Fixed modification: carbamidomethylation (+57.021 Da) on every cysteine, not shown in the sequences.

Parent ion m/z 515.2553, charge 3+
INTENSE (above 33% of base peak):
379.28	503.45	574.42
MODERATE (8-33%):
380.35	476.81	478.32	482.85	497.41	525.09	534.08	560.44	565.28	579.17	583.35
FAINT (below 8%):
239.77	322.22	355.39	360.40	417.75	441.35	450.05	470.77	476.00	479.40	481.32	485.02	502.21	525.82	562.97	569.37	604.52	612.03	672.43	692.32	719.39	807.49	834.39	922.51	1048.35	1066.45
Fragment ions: y3 (379.28), b11-H2O^2+ (574.42), b11^2+ (583.35), y4 (478.32), b10^2+ or b11-H3PO4^2+ (534.08), y5 (565.28), precursor-H3PO4^3+ (482.85), y3 isotope (380.35), b5 (579.17), b10-H2O^2+ or b10-NH3^2+ (525.09), y8-H2O^2+ (417.75), b10-H3PO4^2+ (485.02), y2 (322.22), y4^2+ (239.77), b6 (692.32), b12^2+ (612.03), y4 isotope (479.40), b10 (1066.45), b12-H3PO4^2+ (562.97), b9-H3PO4^2+ (441.35), y8-H2O (834.39), y7-H2O (719.39), b7-H3PO4^2+ (355.39), b7 (807.49), b8 (922.51), b5-H3PO4 (481.32)
Peptide candidates: {"KIS[+79.9663]GILDDGSVGFR": 0.99}
Modifications: phosphorylation on S3
Cleavages seen: 8 of 13
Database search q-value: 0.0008
Observed mass: 1542.744 Da

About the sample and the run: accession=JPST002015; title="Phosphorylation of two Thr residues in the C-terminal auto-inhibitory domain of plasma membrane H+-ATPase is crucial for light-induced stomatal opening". organism=Arabidopsis thaliana. The sample: material: guard cell protoplasts; extract: phosphopeptides (HAMMOC enrichment). The proteins underwent trypsin digestion. Spectrometer: LTQ Orbitrap. MS2 resolution: low (0.5 m/z tolerance).